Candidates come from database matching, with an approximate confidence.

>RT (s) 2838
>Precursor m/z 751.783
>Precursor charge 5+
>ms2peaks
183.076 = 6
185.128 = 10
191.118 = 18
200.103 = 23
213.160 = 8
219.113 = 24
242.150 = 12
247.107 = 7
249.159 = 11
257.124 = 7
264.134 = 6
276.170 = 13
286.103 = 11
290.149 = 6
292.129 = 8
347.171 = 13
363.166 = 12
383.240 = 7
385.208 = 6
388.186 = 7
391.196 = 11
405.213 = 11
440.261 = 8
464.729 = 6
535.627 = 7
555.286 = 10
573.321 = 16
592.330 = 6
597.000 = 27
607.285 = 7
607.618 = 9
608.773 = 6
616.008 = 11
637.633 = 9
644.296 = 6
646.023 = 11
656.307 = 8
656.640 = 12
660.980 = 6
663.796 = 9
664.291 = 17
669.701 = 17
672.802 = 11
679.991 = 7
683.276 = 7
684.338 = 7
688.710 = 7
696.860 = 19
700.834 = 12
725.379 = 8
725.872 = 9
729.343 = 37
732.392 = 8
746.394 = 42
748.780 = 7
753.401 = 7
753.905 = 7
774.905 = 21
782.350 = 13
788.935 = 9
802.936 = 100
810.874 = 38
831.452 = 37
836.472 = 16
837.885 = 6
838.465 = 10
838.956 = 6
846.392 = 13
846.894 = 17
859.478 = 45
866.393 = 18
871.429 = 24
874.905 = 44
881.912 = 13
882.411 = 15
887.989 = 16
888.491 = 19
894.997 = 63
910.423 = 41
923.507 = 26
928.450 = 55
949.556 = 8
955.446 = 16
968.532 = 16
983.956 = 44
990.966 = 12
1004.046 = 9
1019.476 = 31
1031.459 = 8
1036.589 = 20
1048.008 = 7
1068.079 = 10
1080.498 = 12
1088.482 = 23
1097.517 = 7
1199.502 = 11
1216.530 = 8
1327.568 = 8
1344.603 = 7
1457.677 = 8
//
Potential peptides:
1. FKDLGEENFKALVLIAFAQYLQQC[+57.0215]PFEDH[+57.0215]VK, 55%
2. FKDLGEENFKALVLIAFAQYLQQC[+57.0215]PFEDHVK[+57.0215], 10%
3. FKDLGEENFKALVLIAFAQYLQQC[+57.0215]PFED[+57.0215]HVK, 5%
The peaks do not settle the modification site.
Neutral mass: 3753.879 Da
Marked peaks, taking the likeliest candidate:
* 440.26 = y3 +H[+57.0215]VK
* 555.29 = y4 +D
* 928.45 = y7 +PFE
* 464.73 = y7²⁺
* 1088.48 = y8 +C[+57.0215]
* 1216.53 = y9 +Q
* 608.77 = y9²⁺
* 1344.60 = y10 +Q
* 672.80 = y10²⁺
* 1457.68 = y11 +L
* 729.34 = y11²⁺
* 810.87 = y12²⁺ +Y
* 874.91 = y13²⁺ +Q
* 910.42 = y14²⁺ +A
* 607.29 = y14³⁺
* 983.96 = y15²⁺ +F
* 656.31 = y15³⁺
* 1019.48 = y16²⁺ +A
* 679.99 = y16³⁺
* 276.17 = b2 +FK
* 391.20 = b3 +D
* 1080.50 = b9
* 696.86 = b12²⁺ +KAL
* 746.39 = b13²⁺ +V
* 802.94 = b14²⁺ +L
* 535.63 = b14³⁺
* 859.48 = b15²⁺ +I
* 573.32 = b15³⁺
* 895.00 = b16²⁺ +A
* 597.00 = b16³⁺
* 968.53 = b17²⁺ +F
* 646.02 = b17³⁺
* 1004.05 = b18²⁺ +A
* 669.70 = b18³⁺
* 1068.08 = b19²⁺ +Q
* 1199.50 = y9-NH3
* 1327.57 = y10-NH3
* 663.80 = y10-H2O²⁺
* 664.29 = y10-NH3²⁺
* 866.39 = y13-NH3²⁺
* 185.13 = internal AL
* 191.12 = internal AF-CO
* 200.10 = internal AQ
* 213.16 = internal LV
* 219.11 = internal AF
* 242.15 = internal LQ
* 257.12 = internal QQ
* 264.13 = internal QY-CO
* 290.15 = internal AFA
* 292.13 = internal QY
* 347.17 = internal FAQ
* 363.17 = internal AQY
* 405.21 = internal QYL
* 683.28 = internal PFEDH[+57.0215]
* 782.35 = internal PFEDH[+57.0215]V
* 607.62 = y14³⁺ M+1
* 656.64 = y15³⁺ M+1

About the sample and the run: Recorded for this sample: material: plasma. The sample was digested using trypsin. For these spectra the fragmentation method was HCD.